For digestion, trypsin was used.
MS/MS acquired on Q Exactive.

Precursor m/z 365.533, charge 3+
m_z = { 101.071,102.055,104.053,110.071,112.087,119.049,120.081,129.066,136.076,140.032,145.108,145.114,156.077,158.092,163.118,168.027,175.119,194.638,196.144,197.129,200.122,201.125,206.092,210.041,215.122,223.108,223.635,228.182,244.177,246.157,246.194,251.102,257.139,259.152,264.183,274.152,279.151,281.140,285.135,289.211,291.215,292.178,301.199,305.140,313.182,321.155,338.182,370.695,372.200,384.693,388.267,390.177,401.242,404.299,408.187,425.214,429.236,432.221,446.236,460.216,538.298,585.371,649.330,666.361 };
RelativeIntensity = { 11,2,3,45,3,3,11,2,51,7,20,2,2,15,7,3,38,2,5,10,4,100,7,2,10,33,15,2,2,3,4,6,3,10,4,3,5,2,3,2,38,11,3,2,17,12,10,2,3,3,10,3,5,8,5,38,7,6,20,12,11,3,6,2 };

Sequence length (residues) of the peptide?
Residue count: 7.

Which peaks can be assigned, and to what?
- y1 +R, 175.119
- y2 +Y, 338.182
- y3 +S, 425.214
- y4 +L, 538.298
- y5 +Q, 666.361
- b1 +(itraq4)-F, 292.178
- b2 +H, 429.236
- b2(2+), 215.122
- b3(2+) +Q, 279.151
- y1-NH3, 158.092
- y2-NH3, 321.155
- y3-NH3, 408.187
- y5-NH3, 649.330
- b5-NH3(2+), 370.695
- a1, 264.183
- a2, 401.242
- int LS, 201.125
- int SY-CO, 223.108
- int SY, 251.102
- Q immonium, 101.071
- H immonium, 110.071
- R-NH3 immonium, 112.087
- F immonium, 120.081
- Y immonium, 136.076
- whole tag, 145.108

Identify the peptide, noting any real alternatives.
1. (itraq4)-FHQLSYR | 0.99

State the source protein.
LETM1 domain-containing protein 1 (Letmd1, Q924L1), residues 117 to 123.

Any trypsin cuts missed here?
No missed cleavages.

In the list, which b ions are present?
b1, b2 and b3.